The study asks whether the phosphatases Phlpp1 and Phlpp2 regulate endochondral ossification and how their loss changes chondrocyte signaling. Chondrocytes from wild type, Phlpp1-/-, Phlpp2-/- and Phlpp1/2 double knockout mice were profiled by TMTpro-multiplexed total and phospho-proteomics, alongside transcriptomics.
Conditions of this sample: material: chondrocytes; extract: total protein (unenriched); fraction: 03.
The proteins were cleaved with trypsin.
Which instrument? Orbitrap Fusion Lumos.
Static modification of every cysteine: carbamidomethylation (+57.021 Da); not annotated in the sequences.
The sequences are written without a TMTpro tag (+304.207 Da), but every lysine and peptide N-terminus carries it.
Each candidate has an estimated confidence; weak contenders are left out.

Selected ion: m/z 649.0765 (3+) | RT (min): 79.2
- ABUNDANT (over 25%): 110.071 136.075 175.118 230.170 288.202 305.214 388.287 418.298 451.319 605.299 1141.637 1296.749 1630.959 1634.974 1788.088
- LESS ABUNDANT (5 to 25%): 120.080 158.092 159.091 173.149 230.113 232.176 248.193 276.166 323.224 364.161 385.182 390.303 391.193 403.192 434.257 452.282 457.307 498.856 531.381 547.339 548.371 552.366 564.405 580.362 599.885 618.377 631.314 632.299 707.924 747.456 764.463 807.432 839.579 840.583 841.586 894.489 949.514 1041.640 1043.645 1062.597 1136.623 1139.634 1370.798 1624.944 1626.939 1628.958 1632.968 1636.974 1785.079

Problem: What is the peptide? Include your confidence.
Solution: {"LLTDSDLKK": "99%"}

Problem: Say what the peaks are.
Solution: [(451.319, "y1"), (305.214, "whole tag"), (418.298, "b1"), (949.514, "b6"), (531.381, "b2"), (747.456, "b4"), (390.303, "a1"), (498.856, "y3^2"), (599.885, "y5^2"), (1062.597, "b7"), (707.924, "y7^2"), (764.463, "y8^2")]

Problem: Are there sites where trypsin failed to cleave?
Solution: Missed cleavage count: 1; located after K8.

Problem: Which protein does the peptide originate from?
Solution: Protein PALS2 (Pals2, Q9JLB0), residues 493 to 501.